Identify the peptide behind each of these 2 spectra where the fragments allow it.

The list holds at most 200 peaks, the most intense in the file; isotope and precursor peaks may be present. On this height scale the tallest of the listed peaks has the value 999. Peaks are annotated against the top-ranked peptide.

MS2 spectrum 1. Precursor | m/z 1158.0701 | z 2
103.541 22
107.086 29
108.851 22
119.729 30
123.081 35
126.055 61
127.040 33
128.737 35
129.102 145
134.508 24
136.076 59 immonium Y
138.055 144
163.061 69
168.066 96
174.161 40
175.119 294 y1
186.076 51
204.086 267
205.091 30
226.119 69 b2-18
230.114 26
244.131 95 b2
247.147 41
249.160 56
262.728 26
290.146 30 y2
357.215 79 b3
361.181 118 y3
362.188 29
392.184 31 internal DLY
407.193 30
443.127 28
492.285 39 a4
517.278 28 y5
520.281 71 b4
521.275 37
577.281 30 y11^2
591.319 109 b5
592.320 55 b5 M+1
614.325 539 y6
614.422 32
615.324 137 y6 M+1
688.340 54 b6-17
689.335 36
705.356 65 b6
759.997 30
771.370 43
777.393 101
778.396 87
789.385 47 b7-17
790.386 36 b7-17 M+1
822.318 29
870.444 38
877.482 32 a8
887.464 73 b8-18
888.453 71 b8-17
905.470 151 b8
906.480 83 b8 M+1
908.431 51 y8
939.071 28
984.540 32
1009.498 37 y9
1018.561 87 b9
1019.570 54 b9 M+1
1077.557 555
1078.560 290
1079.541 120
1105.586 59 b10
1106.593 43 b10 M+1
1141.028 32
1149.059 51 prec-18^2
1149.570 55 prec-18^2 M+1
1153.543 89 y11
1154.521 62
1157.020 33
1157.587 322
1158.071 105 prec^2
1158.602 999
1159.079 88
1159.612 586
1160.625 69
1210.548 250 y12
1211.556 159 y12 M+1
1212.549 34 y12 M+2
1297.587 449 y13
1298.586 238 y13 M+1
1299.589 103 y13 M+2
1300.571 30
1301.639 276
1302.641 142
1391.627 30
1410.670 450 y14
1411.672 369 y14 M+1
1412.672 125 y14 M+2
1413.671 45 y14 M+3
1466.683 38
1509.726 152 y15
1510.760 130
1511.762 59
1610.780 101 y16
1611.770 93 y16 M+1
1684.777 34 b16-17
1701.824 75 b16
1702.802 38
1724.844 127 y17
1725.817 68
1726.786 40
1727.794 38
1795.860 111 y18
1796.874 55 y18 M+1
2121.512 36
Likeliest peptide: KDLYANTVLSGGSTM[Oxidation]FPGVADR
Conf.: near certain
Chemical formula: C100H159N27O34S
Precursor error: -0.3 ppm

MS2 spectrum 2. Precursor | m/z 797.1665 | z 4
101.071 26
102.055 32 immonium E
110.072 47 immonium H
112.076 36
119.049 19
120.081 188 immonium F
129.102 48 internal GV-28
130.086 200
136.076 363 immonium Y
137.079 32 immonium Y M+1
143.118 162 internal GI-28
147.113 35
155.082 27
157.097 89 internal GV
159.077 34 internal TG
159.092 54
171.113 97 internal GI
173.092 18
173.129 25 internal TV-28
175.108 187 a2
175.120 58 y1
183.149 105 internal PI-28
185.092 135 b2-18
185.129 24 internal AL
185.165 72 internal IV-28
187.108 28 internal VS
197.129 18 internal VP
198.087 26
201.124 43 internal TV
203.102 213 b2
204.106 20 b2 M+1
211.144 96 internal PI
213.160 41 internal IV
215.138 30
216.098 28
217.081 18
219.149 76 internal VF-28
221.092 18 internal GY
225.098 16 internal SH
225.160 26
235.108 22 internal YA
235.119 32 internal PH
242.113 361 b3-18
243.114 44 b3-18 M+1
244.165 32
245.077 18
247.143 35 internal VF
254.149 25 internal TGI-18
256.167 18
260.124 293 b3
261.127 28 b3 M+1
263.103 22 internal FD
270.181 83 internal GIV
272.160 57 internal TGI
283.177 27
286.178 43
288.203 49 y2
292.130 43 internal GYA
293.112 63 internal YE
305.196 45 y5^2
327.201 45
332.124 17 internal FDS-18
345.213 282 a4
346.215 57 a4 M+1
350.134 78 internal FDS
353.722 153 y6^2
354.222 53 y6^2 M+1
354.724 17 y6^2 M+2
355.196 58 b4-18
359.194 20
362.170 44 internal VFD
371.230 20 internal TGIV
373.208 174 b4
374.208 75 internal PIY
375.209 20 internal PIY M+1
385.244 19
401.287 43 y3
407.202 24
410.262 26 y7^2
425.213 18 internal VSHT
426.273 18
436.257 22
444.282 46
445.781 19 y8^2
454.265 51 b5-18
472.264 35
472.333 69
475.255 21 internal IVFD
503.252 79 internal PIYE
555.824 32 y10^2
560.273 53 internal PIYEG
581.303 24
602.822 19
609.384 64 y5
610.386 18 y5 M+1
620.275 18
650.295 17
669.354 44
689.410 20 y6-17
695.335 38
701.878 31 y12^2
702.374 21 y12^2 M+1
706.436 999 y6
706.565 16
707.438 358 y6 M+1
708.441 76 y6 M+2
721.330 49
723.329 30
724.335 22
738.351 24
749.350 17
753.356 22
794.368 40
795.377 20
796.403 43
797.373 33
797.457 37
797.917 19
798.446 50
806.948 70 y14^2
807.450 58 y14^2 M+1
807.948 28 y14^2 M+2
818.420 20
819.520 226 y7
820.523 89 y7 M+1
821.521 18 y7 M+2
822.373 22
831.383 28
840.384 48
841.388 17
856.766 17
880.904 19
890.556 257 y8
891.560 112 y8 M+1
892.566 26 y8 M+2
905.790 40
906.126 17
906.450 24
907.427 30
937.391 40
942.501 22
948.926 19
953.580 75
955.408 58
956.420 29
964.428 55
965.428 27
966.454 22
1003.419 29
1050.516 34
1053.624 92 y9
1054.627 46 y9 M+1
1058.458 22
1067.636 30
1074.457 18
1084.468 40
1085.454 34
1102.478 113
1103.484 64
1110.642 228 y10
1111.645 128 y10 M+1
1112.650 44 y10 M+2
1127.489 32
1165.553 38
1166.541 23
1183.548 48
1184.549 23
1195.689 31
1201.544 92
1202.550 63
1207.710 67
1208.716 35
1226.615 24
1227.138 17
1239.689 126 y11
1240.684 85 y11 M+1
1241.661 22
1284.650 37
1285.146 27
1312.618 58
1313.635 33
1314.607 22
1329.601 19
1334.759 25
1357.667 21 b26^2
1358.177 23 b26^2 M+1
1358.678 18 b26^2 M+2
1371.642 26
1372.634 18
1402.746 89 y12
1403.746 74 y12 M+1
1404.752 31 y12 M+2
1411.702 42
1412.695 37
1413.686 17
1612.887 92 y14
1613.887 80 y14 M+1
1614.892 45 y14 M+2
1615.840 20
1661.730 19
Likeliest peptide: TTGIVFDSGDGVSHTVPIYEGYALPHAIIR
Conf.: toss-up
Not ruled out: TTGIVFDSGDGVSHTVPIYEGYALPHAILR - toss-up
The I/L forms fit the peaks equally well.

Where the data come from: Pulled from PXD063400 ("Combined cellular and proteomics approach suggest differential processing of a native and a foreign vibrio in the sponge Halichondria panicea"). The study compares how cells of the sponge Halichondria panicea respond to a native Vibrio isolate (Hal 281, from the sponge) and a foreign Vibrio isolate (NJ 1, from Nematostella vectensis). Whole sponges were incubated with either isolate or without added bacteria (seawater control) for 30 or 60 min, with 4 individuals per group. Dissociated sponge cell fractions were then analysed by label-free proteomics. Conditions of this sample: organism: Halichondria panicea; material: dissociated sponge cells. The proteins had been digested by trypsin. Instrument: Q Exactive Plus; fragmentation: HCD.